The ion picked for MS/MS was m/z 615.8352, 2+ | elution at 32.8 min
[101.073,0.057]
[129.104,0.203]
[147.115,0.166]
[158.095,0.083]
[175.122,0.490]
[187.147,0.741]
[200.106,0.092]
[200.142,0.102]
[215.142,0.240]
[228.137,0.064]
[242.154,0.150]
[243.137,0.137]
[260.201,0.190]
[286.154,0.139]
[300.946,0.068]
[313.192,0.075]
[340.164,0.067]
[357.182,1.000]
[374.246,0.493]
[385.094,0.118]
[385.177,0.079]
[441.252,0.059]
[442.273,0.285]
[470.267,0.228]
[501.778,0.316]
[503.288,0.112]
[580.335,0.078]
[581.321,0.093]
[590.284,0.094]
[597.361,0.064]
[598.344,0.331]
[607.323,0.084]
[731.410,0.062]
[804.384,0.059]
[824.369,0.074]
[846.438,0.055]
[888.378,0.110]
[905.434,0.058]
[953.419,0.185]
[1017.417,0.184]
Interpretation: LDRDELVNTR
ID confidence: 0.90
Explained intensity: 15%
Bonds covered: 4 of 9
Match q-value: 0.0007
From protein: YjjG family noncanonical pyrimidine nucleotidase (RAK27_01575, A0AAW9JPT9)
Residues: 61-70
Assigned peaks: y1 = 175.122, y6 = 731.410, y7 = 846.438, y8^2 = 501.778, y1-NH3 = 158.095, prec-NH3^2 = 607.323

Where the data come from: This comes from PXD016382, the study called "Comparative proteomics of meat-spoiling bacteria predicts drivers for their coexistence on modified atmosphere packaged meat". Conditions of this sample: material: bacterial cells; medium: meat simulation medium; time: exponential growth phase. Protein cleavage by trypsin. Instrument = Q Exactive HF-X; fragmentation = HCD.